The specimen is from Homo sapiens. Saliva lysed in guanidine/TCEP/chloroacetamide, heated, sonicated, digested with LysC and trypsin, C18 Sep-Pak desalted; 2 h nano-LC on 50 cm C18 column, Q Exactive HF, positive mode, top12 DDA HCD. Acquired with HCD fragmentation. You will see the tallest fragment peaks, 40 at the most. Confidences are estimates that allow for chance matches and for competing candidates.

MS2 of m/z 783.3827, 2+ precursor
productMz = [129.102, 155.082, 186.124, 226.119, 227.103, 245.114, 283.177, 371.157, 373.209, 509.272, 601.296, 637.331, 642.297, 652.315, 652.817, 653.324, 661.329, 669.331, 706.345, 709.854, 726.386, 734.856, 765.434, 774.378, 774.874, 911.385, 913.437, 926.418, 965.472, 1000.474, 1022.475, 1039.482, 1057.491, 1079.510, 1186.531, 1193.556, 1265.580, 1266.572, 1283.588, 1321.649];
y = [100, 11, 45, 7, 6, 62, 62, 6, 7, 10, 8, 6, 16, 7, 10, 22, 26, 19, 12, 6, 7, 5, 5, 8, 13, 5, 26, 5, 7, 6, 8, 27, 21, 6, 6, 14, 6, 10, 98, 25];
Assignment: PGKPEGSPSQGGNKPQ(+0.98) - 0.99
Precursor neutral mass: 1564.751 Da | Order not fixed by the main ion series: P8-Q10
Marked peaks:
y(2) 245.114
y(3) 373.209
y(6) 601.296
y(9) 913.437
y(10) 1000.474
y(11) 1057.491
y(12) 1186.531
y(13) 1283.588
y(13)^2 642.297
y(14)^2 706.345
y(15)^2 734.856
b(2) 155.082
b(3) 283.177
b(5) 509.272
b(7) 653.324
b(10) 965.472
b(12) 1079.510
b(13) 1193.556
b(14) 1321.649
b(14)^2 661.329
b(15)^2 709.854
y(2)-H2O 227.103
y(11)-H2O 1039.482
y(13)-H2O 1265.580
y(13)-NH3 1266.572
b(14)-NH3^2 652.817
prec-H2O^2 774.378
prec-NH3^2 774.874
int(GK) 186.124
int(PEGS) 371.157